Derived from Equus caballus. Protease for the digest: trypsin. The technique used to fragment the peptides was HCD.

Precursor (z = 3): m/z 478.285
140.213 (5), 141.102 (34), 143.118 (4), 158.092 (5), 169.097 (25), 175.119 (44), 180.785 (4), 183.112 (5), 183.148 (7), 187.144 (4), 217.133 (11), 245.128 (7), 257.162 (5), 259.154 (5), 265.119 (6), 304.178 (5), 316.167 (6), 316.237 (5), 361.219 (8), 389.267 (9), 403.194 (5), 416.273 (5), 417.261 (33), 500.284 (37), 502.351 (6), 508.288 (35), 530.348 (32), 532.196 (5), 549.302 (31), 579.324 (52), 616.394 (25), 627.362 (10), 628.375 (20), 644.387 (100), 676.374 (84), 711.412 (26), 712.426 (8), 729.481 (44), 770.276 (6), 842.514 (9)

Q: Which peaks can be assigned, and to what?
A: {"175.119": "y1", "361.219": "y3", "508.288": "y4", "579.324": "y5", "676.374": "y6", "304.178": "b2", "417.261": "b3", "530.348": "b4", "644.387": "b5", "158.092": "y1-NH3", "257.162": "y2-NH3", "500.284": "y9-NH3++", "627.362": "b5-NH3", "389.267": "a3", "502.351": "a4", "616.394": "a5", "141.102": "internal-PA-CO", "169.097": "internal-PA", "316.167": "internal-PAF", "403.194": "internal-PAFS"}

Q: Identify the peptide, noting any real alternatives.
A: RFILNLPAFSVR
Estimated confidence: 0.99